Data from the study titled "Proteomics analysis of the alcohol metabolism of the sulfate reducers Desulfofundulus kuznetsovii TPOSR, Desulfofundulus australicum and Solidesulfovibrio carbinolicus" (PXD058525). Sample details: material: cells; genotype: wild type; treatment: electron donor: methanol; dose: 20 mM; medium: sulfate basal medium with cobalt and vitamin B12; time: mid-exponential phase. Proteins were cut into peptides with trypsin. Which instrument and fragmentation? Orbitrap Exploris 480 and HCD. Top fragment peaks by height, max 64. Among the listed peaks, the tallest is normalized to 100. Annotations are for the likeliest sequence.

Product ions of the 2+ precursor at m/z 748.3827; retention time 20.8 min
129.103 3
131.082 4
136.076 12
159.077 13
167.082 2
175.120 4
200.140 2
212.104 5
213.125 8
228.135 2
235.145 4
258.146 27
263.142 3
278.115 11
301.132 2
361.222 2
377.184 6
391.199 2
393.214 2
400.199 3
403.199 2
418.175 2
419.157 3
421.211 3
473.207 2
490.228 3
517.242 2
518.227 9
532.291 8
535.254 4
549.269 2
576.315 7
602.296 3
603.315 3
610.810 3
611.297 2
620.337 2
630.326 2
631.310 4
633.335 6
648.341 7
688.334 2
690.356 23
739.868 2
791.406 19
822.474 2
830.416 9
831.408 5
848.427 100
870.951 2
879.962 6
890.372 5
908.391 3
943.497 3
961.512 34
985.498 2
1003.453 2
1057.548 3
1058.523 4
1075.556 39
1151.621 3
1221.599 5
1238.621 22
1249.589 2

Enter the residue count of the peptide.
It has 15 residues.

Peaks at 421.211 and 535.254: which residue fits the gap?
A gap of 114.043 fits asparagine (N), residue mass 114.043.

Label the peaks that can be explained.
y9 = 848.427 | y11 = 1075.556 | y10 = 961.512 | b3 = 258.146 | y7 = 690.356 | y12 = 1238.621 | y8 = 791.406 | b2 = 159.077 | imm Y = 136.076 | YN internal = 278.115 | b5-NH3 = 518.227 | y9-H2O = 830.416 | y5 = 532.291 | b6 = 648.341 | VYN internal = 377.184 | y6 = 633.335 | y12-NH3 = 1221.599 | y9-NH3 = 831.408 | a2 = 131.082 | y1 = 175.120 | b5 = 535.254 | y11-NH3 = 1058.523 | VY-CO internal = 235.145 | b6-NH3 = 631.310 | y11-H2O = 1057.548 | b4 = 421.211 | y12-H2O(2+) = 610.810 | y10-H2O = 943.497 | VY internal = 263.142 | b4-H2O = 403.199 | a4 = 393.214 | NL-CO internal = 200.140 | b6-H2O = 630.326 | b5-H2O = 517.242 | YNL internal = 391.199 | NL internal = 228.135 | y3 = 361.222 | y12-NH3(2+) = 611.297 | precursor-NH3(2+) = 739.868 | b7-NH3 = 688.334

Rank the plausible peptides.
SAVYNLGTGTGNSVR (firm, 99%)

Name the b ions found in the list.
b2, b3, b4, b5 and b6.

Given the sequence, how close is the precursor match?
The calculated m/z comes out at 748.3786, for an error of +5.5 ppm.

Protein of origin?
UDP-glucose 4-epimerase (galE, A0A4P6HMU2, Solidesulfovibrio carbinolicus), residues 247 to 261.

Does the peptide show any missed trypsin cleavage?
None.